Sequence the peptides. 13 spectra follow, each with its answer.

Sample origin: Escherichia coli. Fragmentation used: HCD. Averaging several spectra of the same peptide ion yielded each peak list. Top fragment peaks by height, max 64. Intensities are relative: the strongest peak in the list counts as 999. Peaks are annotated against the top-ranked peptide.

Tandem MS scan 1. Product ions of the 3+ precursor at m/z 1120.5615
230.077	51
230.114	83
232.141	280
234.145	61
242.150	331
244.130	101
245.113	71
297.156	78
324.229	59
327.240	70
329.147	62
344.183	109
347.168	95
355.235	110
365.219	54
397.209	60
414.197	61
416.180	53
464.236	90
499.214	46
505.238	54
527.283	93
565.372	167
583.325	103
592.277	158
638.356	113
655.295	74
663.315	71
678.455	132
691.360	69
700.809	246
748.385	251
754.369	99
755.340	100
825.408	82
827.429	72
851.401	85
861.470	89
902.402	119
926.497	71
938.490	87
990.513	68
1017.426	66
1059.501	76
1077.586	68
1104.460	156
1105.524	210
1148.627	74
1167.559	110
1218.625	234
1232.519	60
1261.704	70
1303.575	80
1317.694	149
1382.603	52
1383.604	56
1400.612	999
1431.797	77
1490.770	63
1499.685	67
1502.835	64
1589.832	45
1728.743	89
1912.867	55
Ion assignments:
| m/z | ion |
|---|---|
| 234.145 | y(2) +SK |
| 464.236 | y(4) +TE |
| 691.360 | y(6) +VQ |
| 748.385 | y(7) +G |
| 861.470 | y(8) +I |
| 990.513 | y(9) +E |
| 1218.625 | y(11) +ID |
| 1317.694 | y(12) +V |
| 1059.501 | b(10) |
| 1912.867 | b(18)-17 |
| 329.147 | int(NVD) |
| 355.235 | int(QLL) |
| 416.180 | int(SNVD) |
Ranking:
#1 NSGTSEEQLLNDLSNVDLLVIDEIGVQTESK: 90%
Protein match: Replicative helicase loader DnaC (dnaC, P0AEF0) | Residues the ladder does not order: N1-L10, N11-L19, I21-D22, V26-Q27, T28-E29, S30-K31

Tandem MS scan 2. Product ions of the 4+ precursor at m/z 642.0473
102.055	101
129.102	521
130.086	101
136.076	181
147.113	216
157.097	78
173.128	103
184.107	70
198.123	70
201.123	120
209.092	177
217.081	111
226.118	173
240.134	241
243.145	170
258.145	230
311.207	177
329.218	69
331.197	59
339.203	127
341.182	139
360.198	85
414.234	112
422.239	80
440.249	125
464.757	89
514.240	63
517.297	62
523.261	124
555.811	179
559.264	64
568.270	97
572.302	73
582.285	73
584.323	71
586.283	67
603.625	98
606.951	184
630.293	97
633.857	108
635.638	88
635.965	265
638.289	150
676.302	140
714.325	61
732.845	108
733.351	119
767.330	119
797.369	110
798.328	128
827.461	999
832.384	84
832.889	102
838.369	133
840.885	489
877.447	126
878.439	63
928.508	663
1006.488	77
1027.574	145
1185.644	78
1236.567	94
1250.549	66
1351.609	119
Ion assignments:
| m/z | ion |
|---|---|
| 360.198 | y(3) +ANR |
| 523.261 | y(4) +Y |
| 638.289 | y(5) +D |
| 767.330 | y(6) +E |
| 838.369 | y(7) +A |
| 1236.567 | y(11) |
| 832.384 | y(15)^2+ |
| 514.240 | b(4) |
| 714.325 | b(6) +AE |
| 102.055 | immonium E |
| 136.076 | immonium Y |
| 832.889 | y(15)^2+ isotope |
Ranking:
#1 NYHVAESTPDSKPAMVAEDYANR: 90%
Residues the ladder does not order: N1-V4, A5-E6, S7-T8, P9-K12, P13-V16, A21-R23

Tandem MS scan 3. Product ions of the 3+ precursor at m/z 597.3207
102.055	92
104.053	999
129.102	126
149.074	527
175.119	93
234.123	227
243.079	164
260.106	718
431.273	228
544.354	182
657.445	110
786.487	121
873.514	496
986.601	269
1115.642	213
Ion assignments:
| m/z | ion |
|---|---|
| 175.119 | y(1) +R |
| 431.273 | y(3) +KQ |
| 544.354 | y(4) +I |
| 657.445 | y(5) +L |
| 786.487 | y(6) +E |
| 873.514 | y(7) +S |
| 986.601 | y(8) +I |
| 1115.642 | y(9) +E |
| 260.106 | b(2) +MQ |
| 243.079 | b(2)-17 |
| 102.055 | immonium E |
| 104.053 | immonium M |
Ranking:
#1 MQLNSTEISELIKQR: 99%
Protein match: ATP synthase subunit alpha (atpA, P0ABB0) | Residues the ladder does not order: M1-Q2, L3-T6, K13-Q14

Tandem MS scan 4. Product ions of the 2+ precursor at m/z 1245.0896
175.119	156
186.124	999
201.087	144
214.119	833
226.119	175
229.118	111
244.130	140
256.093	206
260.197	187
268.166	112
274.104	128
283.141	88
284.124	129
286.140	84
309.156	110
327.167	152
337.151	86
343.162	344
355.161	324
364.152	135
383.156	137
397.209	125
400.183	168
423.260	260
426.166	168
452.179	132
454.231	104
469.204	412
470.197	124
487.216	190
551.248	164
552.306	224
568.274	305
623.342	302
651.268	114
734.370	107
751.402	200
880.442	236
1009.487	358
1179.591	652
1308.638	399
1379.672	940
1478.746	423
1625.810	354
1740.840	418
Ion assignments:
| m/z | ion |
|---|---|
| 260.197 | y(2) +LK |
| 423.260 | y(3) +Y |
| 552.306 | y(4) +E |
| 623.342 | y(5) +A |
| 751.402 | y(6) +Q |
| 880.442 | y(7) +E |
| 1009.487 | y(8) +E |
| 1179.591 | y(10) +GI |
| 1308.638 | y(11) +E |
| 1379.672 | y(12) +A |
| 1478.746 | y(13) +V |
| 1625.810 | y(14) +F |
| 1740.840 | y(15) +D |
| 214.119 | b(2) +NV |
| 343.162 | b(3) +E |
| 400.183 | b(4) +G |
| 487.216 | b(5) +S |
| 734.370 | y(6)-17 |
| 383.156 | b(4)-17 |
| 469.204 | b(5)-18 |
| 568.274 | b(6)-18 |
| 186.124 | a(2) |
| 201.087 | int(AE) |
| 226.119 | int(GSV-18) |
| 229.118 | int(VE) |
| 244.130 | int(GSV) |
| 256.093 | int(EGS-18) |
| 274.104 | int(EGS) |
| 286.140 | int(VEG) |
| 364.152 | int(AEY) |
| 426.166 | int(YDF) |
Ranking:
#1 NVEGSVYDFVAEGIEEQAEYLK: 99%
Protein match: ATP-binding protein Uup (uup, P43672) | Residues the ladder does not order: N1-V2, V6-Y7, G13-I14, L21-K22

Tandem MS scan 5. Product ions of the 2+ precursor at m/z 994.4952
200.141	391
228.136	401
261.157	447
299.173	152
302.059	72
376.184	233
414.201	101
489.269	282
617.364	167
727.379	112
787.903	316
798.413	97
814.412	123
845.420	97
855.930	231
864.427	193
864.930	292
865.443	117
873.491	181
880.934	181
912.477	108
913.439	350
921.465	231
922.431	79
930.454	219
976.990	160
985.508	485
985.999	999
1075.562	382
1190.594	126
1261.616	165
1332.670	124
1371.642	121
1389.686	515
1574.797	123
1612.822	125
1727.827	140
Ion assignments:
| m/z | ion |
|---|---|
| 261.157 | y(2) +NK |
| 376.184 | y(3) +D |
| 489.269 | y(4) +I |
| 617.364 | y(5) +K |
| 1075.562 | y(9) |
| 1190.594 | y(10) +D |
| 1261.616 | y(11) +A |
| 1332.670 | y(12) +A |
| 1389.686 | y(13) +G |
| 1574.797 | y(15) +GK |
| 787.903 | y(15)^2+ |
| 845.420 | y(16)^2+ +D |
| 880.934 | y(17)^2+ +A |
| 228.136 | b(2) +NL |
| 299.173 | b(3) +A |
| 414.201 | b(4) +D |
| 727.379 | b(8) |
| 798.413 | b(9) +A |
| 913.439 | b(10) +D |
| 1371.642 | b(14) |
| 1612.822 | b(16) +KI |
| 1727.827 | b(17) +D |
| 864.427 | b(17)^2+ |
| 921.465 | b(18)^2+ +N |
| 200.141 | a(2) |
| 985.508 | parent-18^2+ |
| 985.999 | parent-17^2+ |
| 864.930 | b(17)^2+ isotope |
| 865.443 | b(17)^2+ 2nd isotope |
Ranking:
#1 NLADGKGAADGTNWKIDNK: 99%
Protein match: D-galactose/methyl-galactoside binding periplasmic protein MglB (mglB, P0AEE5) | Residues the ladder does not order: N1-L2, G5-K6, G11-W14

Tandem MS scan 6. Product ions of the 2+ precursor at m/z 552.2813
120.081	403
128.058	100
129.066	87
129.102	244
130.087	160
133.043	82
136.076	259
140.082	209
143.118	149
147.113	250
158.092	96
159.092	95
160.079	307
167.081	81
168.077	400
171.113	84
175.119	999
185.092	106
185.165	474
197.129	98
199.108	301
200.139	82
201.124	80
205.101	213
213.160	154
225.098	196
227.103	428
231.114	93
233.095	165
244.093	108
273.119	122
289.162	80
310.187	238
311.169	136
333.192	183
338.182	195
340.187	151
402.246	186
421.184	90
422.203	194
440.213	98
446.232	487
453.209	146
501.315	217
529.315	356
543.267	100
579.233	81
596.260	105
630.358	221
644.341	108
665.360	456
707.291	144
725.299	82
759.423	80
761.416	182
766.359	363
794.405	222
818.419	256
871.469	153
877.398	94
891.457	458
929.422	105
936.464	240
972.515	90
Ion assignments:
| m/z | ion |
|---|---|
| 147.113 | y(1) +K |
| 333.192 | y(2) +W |
| 529.315 | y(4) +PV |
| 644.341 | y(5) +D |
| 871.469 | y(7) +NI |
| 972.515 | y(8) +T |
| 233.095 | b(2) +MT |
| 129.102 | y(1)-18 |
| 130.087 | y(1)-17 |
| 205.101 | a(2) |
| 159.092 | immonium W |
Ranking:
#1 MTNIDPVWK: 90%
Protein match: Fluoride-specific ion channel FluC (fluC, P37002) | Residues the ladder does not order: N3-I4, P6-V7

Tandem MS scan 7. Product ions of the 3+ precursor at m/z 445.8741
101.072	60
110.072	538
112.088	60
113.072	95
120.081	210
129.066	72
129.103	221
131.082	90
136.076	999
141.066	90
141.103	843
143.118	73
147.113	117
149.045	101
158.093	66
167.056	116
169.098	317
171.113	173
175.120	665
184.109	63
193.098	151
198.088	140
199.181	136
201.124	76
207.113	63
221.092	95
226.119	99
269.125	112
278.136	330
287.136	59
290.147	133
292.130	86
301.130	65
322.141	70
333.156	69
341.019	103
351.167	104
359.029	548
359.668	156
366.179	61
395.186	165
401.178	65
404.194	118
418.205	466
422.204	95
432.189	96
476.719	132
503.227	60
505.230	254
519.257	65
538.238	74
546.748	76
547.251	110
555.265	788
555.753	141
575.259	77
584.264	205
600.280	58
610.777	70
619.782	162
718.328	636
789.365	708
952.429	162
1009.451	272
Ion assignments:
| m/z | ion |
|---|---|
| 175.120 | y(1) +R |
| 290.147 | y(2) +D |
| 418.205 | y(3) +Q |
| 555.265 | y(4) +H |
| 278.136 | y(4)^2+ |
| 718.328 | y(5) +Y |
| 359.668 | y(5)^2+ |
| 789.365 | y(6) +A |
| 395.186 | y(6)^2+ |
| 952.429 | y(7) +Y |
| 476.719 | y(7)^2+ |
| 1009.451 | y(8) +G |
| 505.230 | y(8)^2+ |
| 555.753 | y(9)^2+ +T |
| 584.264 | y(10)^2+ +G |
| 619.782 | y(11)^2+ +A |
| 169.098 | b(2) +PA |
| 226.119 | b(3) +G |
| 547.251 | b(6) +TGY |
| 158.093 | y(1)-17 |
| 401.178 | y(3)-17 |
| 538.238 | y(4)-17 |
| 546.748 | y(9)-18^2+ |
| 575.259 | y(10)-18^2+ |
| 610.777 | y(11)-18^2+ |
| 366.179 | b(5)-18 |
| 600.280 | b(7)-18 |
| 141.103 | a(2) |
| 519.257 | a(6) |
| 129.066 | int(AG) |
| 193.098 | int(GY-28) |
| 221.092 | int(GY) |
| 287.136 | int(AGTG) |
| 292.130 | int(GYA) |
| 301.130 | int(YH) |
| 322.141 | int(TGY) |
| 101.072 | immonium Q |
| 110.072 | immonium H |
| 112.088 | immonium R-17 |
| 136.076 | immonium Y |
Ranking:
#1 PAGTGYAYHQDR: 99%
Protein match: DNA-directed RNA polymerase subunit beta' (rpoC, P0A8T7) | Residues the ladder does not order: none

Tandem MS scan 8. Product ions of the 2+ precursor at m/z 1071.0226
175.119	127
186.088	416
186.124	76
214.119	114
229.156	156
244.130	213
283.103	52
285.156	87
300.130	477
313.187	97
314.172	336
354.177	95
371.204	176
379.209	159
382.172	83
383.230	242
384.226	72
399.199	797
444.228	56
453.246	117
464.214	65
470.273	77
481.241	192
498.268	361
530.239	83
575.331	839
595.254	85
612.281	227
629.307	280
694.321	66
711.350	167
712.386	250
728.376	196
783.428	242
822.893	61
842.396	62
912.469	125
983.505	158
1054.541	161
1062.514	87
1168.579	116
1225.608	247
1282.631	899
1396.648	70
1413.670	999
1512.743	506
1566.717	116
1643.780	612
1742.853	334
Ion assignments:
| m/z | ion |
|---|---|
| 175.119 | y(1) +R |
| 379.209 | y(3) +GF |
| 575.331 | y(5) +PV |
| 712.386 | y(6) +H |
| 783.428 | y(7) +A |
| 912.469 | y(8) +E |
| 983.505 | y(9) +A |
| 1054.541 | y(10) +A |
| 1168.579 | y(11) +N |
| 1225.608 | y(12) +G |
| 1282.631 | y(13) +G |
| 1413.670 | y(14) +M |
| 1512.743 | y(15) +V |
| 1643.780 | y(16) +M |
| 1742.853 | y(17) +V |
| 186.088 | b(2) +NA |
| 300.130 | b(3) +N |
| 399.199 | b(4) +V |
| 498.268 | b(5) +V |
| 629.307 | b(6) +M |
| 728.376 | b(7) +V |
| 1566.717 | b(16) |
| 1396.648 | y(14)-17 |
| 283.103 | b(3)-17 |
| 382.172 | b(4)-17 |
| 481.241 | b(5)-17 |
| 612.281 | b(6)-17 |
| 711.350 | b(7)-17 |
| 842.396 | b(8)-17 |
| 371.204 | a(4) |
| 470.273 | a(5) |
| 1062.514 | parent-17^2+ |
| 186.124 | int(NV-28) |
| 214.119 | int(NV) |
| 285.156 | int(ANV) |
| 313.187 | int(NVV) |
| 384.226 | int(ANVV) |
| 444.228 | int(NVVM) |
Ranking:
#1 NANVVMVMGGNAAEAHPVGFR: 99%
Protein match: Formate dehydrogenase, nitrate-inducible, major subunit (fdnG, P24183) | Residues the ladder does not order: N1-A2, P17-V18, G19-F20

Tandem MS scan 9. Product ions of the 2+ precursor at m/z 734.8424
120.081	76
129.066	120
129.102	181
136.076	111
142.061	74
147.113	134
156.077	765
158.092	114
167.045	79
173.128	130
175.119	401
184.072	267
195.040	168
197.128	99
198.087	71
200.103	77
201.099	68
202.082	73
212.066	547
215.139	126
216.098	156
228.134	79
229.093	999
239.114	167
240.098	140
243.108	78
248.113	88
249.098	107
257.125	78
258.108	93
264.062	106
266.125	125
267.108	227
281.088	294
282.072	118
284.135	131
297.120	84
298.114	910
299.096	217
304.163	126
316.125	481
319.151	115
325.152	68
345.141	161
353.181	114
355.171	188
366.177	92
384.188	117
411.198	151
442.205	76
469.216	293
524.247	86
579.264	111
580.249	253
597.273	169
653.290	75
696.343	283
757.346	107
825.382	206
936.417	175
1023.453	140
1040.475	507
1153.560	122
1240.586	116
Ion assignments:
| m/z | ion |
|---|---|
| 156.077 | y(1) +H |
| 284.135 | y(2) +Q |
| 355.171 | y(3) +A |
| 469.216 | y(4) +N |
| 597.273 | y(5) +Q |
| 696.343 | y(6) +V |
| 825.382 | y(7) +E |
| 1040.475 | y(9) +SQ |
| 1153.560 | y(10) +L |
| 1240.586 | y(11) +S |
| 229.093 | b(2) +NN |
| 316.125 | b(3) +S |
| 266.125 | y(2)-18 |
| 267.108 | y(2)-17 |
| 580.249 | y(5)-17 |
| 936.417 | y(8)-17 |
| 1023.453 | y(9)-17 |
| 212.066 | b(2)-17 |
| 298.114 | b(3)-18 |
| 299.096 | b(3)-17 |
| 411.198 | b(4)-18 |
| 201.099 | a(2) |
| 184.072 | int(NS-18) |
| 198.087 | int(SQ-18) |
| 200.103 | int(AQ) |
| 202.082 | int(NS) |
| 216.098 | int(SQ) |
| 228.134 | int(VQ) |
| 240.098 | int(QE-18) |
| 243.108 | int(QN) |
| 258.108 | int(QE) |
| 345.141 | int(SQE) |
| 442.205 | int(QNAQ) |
Ranking:
#1 NNSLSQEVQNAQH: 99%
Protein match: Cell division protein ZapB (zapB, P0AF36) | Residues the ladder does not order: S5-Q6

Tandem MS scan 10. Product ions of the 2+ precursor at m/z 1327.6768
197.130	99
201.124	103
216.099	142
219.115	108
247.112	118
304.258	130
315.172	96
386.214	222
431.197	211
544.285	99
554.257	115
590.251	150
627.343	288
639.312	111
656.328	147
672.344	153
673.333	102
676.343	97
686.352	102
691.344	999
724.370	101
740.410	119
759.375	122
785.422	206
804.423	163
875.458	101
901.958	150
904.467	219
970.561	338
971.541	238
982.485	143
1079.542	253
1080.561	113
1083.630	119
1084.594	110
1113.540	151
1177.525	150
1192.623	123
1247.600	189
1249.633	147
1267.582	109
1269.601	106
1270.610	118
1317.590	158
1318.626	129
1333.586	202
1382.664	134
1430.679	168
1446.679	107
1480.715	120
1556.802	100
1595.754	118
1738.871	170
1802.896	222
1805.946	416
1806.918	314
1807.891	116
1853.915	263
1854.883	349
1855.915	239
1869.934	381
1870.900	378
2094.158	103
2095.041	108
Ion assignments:
| m/z | ion |
|---|---|
| 386.214 | y(4) |
| 1177.525 | y(11) |
| 1333.586 | y(13) +GV |
| 1446.679 | y(14) +I |
| 1869.934 | y(18) |
| 431.197 | b(4) |
| 544.285 | b(5) +L |
| 672.344 | b(6) +Q |
| 785.422 | b(7) +L |
| 1269.601 | y(13)-64 |
| 1805.946 | y(18)-64 |
| 1270.610 | y(13)-64 isotope |
Ranking:
#1 MVAELQLPINVIGVLAGC(cam)ENM(ox)PGGR: 90%
Protein match: Cytosol aminopeptidase (pepA, P68767) | Residues the ladder does not order: M1-E4, P8-V11, G13-V14, L15-M21, P22-R25

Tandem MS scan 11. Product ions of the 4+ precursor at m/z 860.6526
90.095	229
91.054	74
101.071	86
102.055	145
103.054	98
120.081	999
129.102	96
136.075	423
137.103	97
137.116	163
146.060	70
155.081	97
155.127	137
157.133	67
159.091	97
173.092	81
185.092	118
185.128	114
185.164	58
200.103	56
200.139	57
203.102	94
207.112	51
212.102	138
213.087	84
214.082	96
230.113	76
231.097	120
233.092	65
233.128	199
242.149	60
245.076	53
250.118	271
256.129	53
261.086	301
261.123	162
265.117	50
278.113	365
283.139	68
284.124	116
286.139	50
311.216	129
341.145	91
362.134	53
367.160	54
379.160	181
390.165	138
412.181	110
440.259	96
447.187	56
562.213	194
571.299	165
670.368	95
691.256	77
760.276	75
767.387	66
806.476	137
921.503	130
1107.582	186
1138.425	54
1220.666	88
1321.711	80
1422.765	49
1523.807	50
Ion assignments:
| m/z | ion |
|---|---|
| 806.476 | y(7) |
| 921.503 | y(8) +D |
| 1107.582 | y(9) +W |
| 1220.666 | y(10) +L |
| 1321.711 | y(11) +T |
| 1422.765 | y(12) +T |
| 1523.807 | y(13) +T |
| 278.113 | b(2) +NY |
| 379.160 | b(3) +T |
| 129.102 | y(1)-18 |
| 261.086 | b(2)-17 |
| 362.134 | b(3)-17 |
| 1138.425 | b(10)-18 |
| 250.118 | a(2) |
| 102.055 | immonium E |
| 120.081 | immonium F |
| 136.075 | immonium Y |
| 159.091 | immonium W |
Ranking:
#1 NYTPYEGDESFLAGATEATTTLWDKVM(ox)EGVK: 90%
Protein match: Formate acetyltransferase 1 (pflB, P09373) | Residues the ladder does not order: N1-Y2, P4-A18, K25-K31

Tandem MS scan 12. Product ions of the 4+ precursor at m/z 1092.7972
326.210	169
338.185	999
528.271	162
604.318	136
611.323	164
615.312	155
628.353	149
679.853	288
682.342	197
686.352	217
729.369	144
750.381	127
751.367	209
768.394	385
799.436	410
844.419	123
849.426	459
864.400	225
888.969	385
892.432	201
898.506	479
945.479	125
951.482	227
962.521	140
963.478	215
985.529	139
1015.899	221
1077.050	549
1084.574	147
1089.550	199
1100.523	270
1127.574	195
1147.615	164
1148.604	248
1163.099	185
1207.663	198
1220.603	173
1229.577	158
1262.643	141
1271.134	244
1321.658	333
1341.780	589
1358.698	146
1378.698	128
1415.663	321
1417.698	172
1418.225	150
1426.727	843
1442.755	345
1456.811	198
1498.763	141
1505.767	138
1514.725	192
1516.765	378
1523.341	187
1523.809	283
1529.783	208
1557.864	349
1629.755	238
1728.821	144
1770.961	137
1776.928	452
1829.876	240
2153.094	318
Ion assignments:
| m/z | ion |
|---|---|
| 338.185 | y(2) +YR |
| 729.369 | y(5) +YID |
| 892.432 | y(6) +Y |
| 963.478 | y(7) +A |
| 1100.523 | y(8) +H |
| 1229.577 | y(9) +E |
| 1415.663 | y(10) +W |
| 1514.725 | y(11) +V |
| 1629.755 | y(12) +D |
| 1728.821 | y(13) +V |
| 1829.876 | y(14) +T |
| 2153.094 | y(17) +PLL |
| 1077.050 | y(17)^2+ |
| 1127.574 | y(18)^2+ +T |
| 1163.099 | y(19)^2+ +A |
| 1220.603 | y(20)^2+ +D |
| 1271.134 | y(21)^2+ +T |
| 1321.658 | y(22)^2+ +T |
| 1426.727 | y(24)^2+ +PL |
| 951.482 | y(24)^3+ |
| 1505.767 | y(26)^2+ +GT |
| 615.312 | b(6) |
| 686.352 | b(7) +A |
| 799.436 | b(8) +I |
| 898.506 | b(9) +V |
| 985.529 | b(10) +S |
| 1358.698 | b(14) |
| 679.853 | b(14)^2+ |
| 1516.765 | b(16) +GT |
| 945.479 | y(7)-18 |
| 1262.643 | y(21)-17^2+ |
| 1417.698 | y(24)-18^2+ |
| 1418.225 | y(24)-17^2+ |
| 1498.763 | b(16)-18 |
| 750.381 | b(16)-17^2+ |
| 1148.604 | b(24)-17^2+ |
| 528.271 | int(PLTTD) |
Ranking:
#1 NSDGKLAIVSTSNAGTPLTTDATPLLTVDVWEHAYYIDYR: 99%
Protein match: Superoxide dismutase [Fe] (sodB, P0AGD3) | Residues the ladder does not order: N1-L6, T11-A14, G15-T16, P17-L18, P24-L26, Y36-D38, Y39-R40

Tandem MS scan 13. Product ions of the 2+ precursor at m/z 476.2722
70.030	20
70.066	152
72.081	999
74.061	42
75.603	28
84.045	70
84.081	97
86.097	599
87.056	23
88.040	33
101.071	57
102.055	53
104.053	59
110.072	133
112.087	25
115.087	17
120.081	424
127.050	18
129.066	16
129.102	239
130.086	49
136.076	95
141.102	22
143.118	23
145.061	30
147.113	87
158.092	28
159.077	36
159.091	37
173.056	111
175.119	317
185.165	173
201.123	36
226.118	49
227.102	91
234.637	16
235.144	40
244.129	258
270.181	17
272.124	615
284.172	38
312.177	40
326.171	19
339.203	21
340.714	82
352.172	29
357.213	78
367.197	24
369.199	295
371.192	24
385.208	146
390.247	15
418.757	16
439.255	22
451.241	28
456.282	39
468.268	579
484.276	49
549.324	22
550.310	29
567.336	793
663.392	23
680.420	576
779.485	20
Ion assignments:
| m/z | ion |
|---|---|
| 175.119 | y(1) +R |
| 312.177 | y(2) +H |
| 369.199 | y(3) +G |
| 468.268 | y(4) +V |
| 234.637 | y(4)^2+ |
| 567.336 | y(5) +V |
| 284.172 | y(5)^2+ |
| 680.420 | y(6) +I |
| 340.714 | y(6)^2+ |
| 779.485 | y(7) +V |
| 390.247 | y(7)^2+ |
| 418.757 | y(8)^2+ +G |
| 173.056 | b(2) +N(deam)G |
| 272.124 | b(3) +V |
| 385.208 | b(4) +I |
| 484.276 | b(5) +V |
| 158.092 | y(1)-17 |
| 352.172 | y(3)-17 |
| 451.241 | y(4)-17 |
| 550.310 | y(5)-17 |
| 663.392 | y(6)-17 |
| 367.197 | b(4)-18 |
| 88.040 | a(1) |
| 145.061 | a(2) |
| 244.129 | a(3) |
| 357.213 | a(4) |
| 456.282 | a(5) |
| 270.181 | int(GVI) |
| 72.081 | immonium V |
| 86.097 | immonium L/I |
| 110.072 | immonium H |
| 112.087 | immonium R-17 |
Ranking:
#1 N(deam)GVIVVGHR: 99%
Protein match: Glutamate/aspartate import solute-binding protein (gltI, P37902) | Residues the ladder does not order: none